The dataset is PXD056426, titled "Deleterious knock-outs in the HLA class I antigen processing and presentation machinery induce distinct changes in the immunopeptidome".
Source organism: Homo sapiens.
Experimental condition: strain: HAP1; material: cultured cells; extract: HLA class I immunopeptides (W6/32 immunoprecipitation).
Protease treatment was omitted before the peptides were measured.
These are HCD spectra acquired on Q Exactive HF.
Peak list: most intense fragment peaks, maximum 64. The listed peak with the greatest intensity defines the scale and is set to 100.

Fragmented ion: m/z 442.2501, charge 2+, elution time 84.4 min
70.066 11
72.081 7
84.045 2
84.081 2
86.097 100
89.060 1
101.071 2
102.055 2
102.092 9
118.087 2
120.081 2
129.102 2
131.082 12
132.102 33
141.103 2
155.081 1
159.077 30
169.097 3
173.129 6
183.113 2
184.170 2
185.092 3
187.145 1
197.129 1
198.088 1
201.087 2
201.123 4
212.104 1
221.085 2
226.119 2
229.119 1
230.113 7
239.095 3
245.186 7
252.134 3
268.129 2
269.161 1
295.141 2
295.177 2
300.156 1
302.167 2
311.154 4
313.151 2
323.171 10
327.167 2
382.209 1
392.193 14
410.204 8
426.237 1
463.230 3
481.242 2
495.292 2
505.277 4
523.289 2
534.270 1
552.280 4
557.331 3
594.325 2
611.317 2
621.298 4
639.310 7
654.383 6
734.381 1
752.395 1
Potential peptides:
1) SAAPPGASLL | 0.99
Formula: C39H66N10O13
Monoisotopic mass: 882.4811 Da
Error: +5.2 ppm
Explained intensity: 77%
From protein: Androgen receptor (AR, P10275)
Protein's organism: Homo sapiens
Explained peaks:
- y(1)+, 132.102
- y(2)+, 245.186
- y(6)+, 557.331
- y(7)+, 654.383
- b(2)+, 159.077
- b(3)+, 230.113
- b(4)+, 327.167
- b(6)+, 481.242
- b(7)+, 552.280
- b(8)+, 639.310
- b(9)+, 752.395
- b(3)-H2O+, 212.104
- b(6)-H2O+, 463.230
- b(7)-H2O+, 534.270
- b(8)-H2O+, 621.298
- b(9)-H2O+, 734.381
- a(2)+, 131.082
- a(8)+, 611.317
- internal-AP-CO, 141.103
- internal-PG, 155.081
- internal-AP, 169.097
- internal-SL-CO, 173.129
- internal-SL-H2O, 183.113
- internal-SL, 201.123
- internal-PGA, 226.119
- internal-PPG, 252.134
- internal-PGAS, 313.151
- internal-APPG, 323.171
- internal-PPGAS, 410.204
- internal-PGASL, 426.237
- internal-PPGASL, 523.289
- imm. P, 70.066
- imm. L/I, 86.097